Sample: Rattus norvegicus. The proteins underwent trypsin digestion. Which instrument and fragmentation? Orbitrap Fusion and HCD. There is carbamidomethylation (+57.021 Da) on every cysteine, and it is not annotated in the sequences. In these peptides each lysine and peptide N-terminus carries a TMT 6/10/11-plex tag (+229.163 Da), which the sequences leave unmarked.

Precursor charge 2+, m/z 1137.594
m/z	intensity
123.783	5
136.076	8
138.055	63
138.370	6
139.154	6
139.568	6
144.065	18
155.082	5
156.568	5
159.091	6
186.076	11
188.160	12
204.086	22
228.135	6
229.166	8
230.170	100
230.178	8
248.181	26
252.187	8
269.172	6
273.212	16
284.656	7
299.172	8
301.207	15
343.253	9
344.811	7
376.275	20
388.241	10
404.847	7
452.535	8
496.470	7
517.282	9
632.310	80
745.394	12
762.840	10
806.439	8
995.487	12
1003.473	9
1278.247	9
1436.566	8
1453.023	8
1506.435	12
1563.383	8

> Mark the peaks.
ion	m/z
y1 +K	376.275
b1 +A	301.207
b2 +S	388.241
b3 +E	517.282
b4 +D	632.310
b5 +I	745.394
b7 +YS	995.487
a1	273.212
internal NLA	299.172
Y immonium	136.076
W immonium	159.091
intact tag	230.170

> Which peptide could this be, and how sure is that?
ASEDIYSNLAWYQQK
Est. probability: 0.99

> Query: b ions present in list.
b1, b2, b3, b4, b5 and b7.

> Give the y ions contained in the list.
y1.

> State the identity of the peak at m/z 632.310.
The signal at m/z 632.310 corresponds to b4, namely the first 4 residues (ASED), charge 1+.

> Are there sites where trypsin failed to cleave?
Zero.